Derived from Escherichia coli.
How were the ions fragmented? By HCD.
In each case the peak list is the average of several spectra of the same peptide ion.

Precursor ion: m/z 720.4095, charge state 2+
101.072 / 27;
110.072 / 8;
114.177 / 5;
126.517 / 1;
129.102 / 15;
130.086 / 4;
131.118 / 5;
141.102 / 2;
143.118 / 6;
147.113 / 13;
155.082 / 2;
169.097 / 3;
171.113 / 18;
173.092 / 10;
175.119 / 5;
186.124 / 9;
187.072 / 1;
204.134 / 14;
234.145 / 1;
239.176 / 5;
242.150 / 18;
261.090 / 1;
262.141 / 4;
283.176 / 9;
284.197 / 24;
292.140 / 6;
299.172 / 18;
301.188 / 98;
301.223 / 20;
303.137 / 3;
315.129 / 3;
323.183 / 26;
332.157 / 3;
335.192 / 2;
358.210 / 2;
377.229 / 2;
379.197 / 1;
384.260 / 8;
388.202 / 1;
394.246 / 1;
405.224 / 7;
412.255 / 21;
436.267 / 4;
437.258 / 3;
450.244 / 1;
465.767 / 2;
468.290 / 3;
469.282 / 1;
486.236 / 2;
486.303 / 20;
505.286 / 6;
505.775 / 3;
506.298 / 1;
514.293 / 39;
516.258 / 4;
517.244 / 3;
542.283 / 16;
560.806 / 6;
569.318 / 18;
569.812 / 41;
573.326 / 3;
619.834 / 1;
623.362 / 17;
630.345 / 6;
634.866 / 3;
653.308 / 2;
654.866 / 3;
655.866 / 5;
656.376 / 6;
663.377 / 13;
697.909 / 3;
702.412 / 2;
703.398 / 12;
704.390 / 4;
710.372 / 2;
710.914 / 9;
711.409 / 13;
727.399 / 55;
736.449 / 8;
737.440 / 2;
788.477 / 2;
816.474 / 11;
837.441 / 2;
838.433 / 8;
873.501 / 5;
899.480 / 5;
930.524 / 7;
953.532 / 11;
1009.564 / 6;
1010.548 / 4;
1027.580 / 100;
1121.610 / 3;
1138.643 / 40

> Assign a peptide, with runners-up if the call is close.
IGIQPGHIHK(cm)PGK
Conf.: 0.99

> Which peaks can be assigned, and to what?
mz,ion
301.188,y3
101.072,Q immonium
284.197,b3
412.255,b4
299.172,int GIQ
171.113,b2
542.283,int PGHIH
129.102,y1-H2O
204.134,y2
711.409,p-H2O++
147.113,y1
816.474,b8
953.532,b9
186.124,y2-H2O
283.176,y3-H2O
110.072,H immonium
384.260,a4
405.224,int PGHI
143.118,a2
292.140,int PGH
130.086,y1-NH3
788.477,a8
394.246,b4-H2O
469.282,y4-H2O

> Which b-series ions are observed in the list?
b2, b3, b4, b8 and b9.

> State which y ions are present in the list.
y1, y2 and y3.

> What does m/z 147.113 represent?
That's y1 at m/z 147.113, in other words the last residue (K), charge 1+.